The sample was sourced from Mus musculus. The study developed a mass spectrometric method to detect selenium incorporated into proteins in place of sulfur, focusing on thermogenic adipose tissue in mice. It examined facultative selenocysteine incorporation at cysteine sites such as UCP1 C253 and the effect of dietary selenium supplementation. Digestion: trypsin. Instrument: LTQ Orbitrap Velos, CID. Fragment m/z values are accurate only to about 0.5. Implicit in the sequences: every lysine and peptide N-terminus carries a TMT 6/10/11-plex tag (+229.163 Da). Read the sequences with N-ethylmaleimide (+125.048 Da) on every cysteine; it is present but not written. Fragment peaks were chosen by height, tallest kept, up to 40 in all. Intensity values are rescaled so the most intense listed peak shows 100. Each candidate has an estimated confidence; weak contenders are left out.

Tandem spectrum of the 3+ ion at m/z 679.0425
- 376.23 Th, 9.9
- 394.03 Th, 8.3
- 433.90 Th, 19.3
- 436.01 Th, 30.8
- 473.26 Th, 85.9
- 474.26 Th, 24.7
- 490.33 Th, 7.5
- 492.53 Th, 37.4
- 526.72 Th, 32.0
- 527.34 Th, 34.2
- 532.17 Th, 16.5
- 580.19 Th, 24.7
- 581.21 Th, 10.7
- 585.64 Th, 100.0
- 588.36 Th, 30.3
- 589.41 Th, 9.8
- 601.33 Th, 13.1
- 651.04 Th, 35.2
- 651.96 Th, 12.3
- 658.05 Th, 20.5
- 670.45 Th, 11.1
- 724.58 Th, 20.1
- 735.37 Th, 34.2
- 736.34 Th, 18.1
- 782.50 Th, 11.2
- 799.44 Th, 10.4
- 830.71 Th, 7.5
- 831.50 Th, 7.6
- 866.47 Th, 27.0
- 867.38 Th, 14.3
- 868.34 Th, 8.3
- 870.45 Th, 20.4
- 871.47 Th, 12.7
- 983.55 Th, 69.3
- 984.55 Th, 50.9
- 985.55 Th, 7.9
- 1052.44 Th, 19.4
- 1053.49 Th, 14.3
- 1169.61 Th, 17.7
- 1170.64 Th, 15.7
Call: INTLQAIWMM(+15.99)DPK
Estimated confidence: almost certain
Could also be: nothing close
Molecular formula: C86[13C]8H153N19[15N]2O24S2
Precursor mass error: +0.4 ppm
Precursor neutral mass: 2034.106 Da
Residues whose order the peaks leave open: I1-Q5
Interpreted peaks: 376.23 y1; 433.90 y5^2; 436.01 b6^2; 473.26 y2; 474.26 y2+i; 492.53 b7^2; 526.72 y6^2; 585.64 b8^2; 588.36 y3; 589.41 y3+i; 651.04 b9^2; 724.58 b10^2; 735.37 y4; 736.34 y4+i; 799.44 b5; 830.71 b12^2; 866.47 y5; 867.38 y5+i; 870.45 b6; 871.47 b6+i; 983.55 b7; 984.55 b7+i; 1052.44 y6; 1053.49 y6+i; 1169.61 b8; 1170.64 b8+i